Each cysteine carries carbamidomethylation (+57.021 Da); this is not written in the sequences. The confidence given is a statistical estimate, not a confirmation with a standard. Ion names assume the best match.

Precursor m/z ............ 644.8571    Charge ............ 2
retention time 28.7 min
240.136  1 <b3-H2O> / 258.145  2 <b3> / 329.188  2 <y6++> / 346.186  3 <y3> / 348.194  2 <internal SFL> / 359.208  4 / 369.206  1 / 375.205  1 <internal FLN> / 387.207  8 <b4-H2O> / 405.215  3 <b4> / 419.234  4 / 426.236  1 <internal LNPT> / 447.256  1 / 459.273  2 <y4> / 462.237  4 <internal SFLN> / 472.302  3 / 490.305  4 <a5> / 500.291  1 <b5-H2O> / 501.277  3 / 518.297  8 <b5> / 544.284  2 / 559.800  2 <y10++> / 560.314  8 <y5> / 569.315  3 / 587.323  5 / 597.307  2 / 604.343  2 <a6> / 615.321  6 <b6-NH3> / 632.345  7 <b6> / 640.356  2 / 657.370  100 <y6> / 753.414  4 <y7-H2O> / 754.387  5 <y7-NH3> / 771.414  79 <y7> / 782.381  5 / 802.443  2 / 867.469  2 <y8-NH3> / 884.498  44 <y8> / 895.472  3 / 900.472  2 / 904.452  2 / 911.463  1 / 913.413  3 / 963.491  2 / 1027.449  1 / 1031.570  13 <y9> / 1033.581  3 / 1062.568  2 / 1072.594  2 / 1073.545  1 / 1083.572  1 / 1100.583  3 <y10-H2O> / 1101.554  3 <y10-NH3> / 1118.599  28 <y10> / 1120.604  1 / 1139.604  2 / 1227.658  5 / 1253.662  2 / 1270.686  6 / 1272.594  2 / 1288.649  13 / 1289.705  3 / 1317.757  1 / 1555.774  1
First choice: AVSFLNPTLNGR (secure, 99%)
Precursor error: +4.7 ppm | Intensity explained: 78% | Measured neutral mass: 1287.700 Da | Termini: one end was not made by the enzyme | Order not shown by the fragments: A1-V2, N10-R12

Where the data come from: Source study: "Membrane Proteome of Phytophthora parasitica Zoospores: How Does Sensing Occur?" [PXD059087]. The sample comes from Phytophthora nicotianae. Experimental condition: material: zoospore flagella membrane fraction; time: zoospore stage; medium: V8 liquid medium, then 2% water agar for 7 days, zoospores released in water; extract: membrane-enriched (Mem-PER), SDS-PAGE gel band in-gel tryptic digest. Proteolytic enzyme: trypsin. MS/MS acquired on timsTOF Pro.